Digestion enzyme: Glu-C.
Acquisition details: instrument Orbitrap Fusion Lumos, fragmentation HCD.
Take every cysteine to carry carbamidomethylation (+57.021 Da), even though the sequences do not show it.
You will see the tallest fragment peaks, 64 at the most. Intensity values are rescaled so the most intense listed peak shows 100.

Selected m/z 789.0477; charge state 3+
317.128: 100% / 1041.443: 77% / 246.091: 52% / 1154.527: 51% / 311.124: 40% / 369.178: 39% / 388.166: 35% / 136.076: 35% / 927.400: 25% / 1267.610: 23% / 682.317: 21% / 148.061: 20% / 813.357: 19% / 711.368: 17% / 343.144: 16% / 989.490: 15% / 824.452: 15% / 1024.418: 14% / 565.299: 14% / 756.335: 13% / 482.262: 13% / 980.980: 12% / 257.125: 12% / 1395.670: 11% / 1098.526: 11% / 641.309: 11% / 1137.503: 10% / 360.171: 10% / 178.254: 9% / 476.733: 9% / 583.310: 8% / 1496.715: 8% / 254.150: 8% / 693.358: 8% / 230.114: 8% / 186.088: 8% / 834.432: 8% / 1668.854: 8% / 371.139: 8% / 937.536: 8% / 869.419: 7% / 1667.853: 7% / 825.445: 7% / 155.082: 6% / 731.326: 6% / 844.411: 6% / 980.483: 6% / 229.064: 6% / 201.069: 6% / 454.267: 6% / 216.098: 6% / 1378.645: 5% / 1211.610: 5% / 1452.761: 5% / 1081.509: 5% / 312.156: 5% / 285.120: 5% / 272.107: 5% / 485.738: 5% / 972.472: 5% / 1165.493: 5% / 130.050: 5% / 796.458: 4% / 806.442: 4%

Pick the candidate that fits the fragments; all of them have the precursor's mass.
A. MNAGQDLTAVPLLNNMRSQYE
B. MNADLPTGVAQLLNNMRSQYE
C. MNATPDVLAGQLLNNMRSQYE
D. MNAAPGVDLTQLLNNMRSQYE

Candidate D.

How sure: high
Annotation:
  317.128 b3
  1041.443 y8
  246.091 b2
  1154.527 y9
  311.124 y2
  369.178 internal PGVD
  388.166 b4
  136.076 Imm-Y
  927.400 y7
  1267.610 y10
  682.317 y5
  148.061 y1
  813.357 y6
  989.490 y17^2
  1024.418 y8-17
  756.335 b8
  482.262 internal PGVDL
  980.980 y17-17^2
  257.125 internal NAA
  1395.670 y11
  1098.526 b11
  641.309 b7
  1137.503 y9-17
  360.171 a4
  583.310 internal PGVDLT
  1496.715 y12
  254.150 internal PGV
  230.114 internal TQ
  186.088 internal NA
  371.139 b4-17
  869.419 b9
  155.082 internal PG
  980.483 y17-18^2
  229.064 b2-17
  216.098 internal SQ
  1378.645 y11-17
  1211.610 b12
  1081.509 b11-17
  130.050 y1-18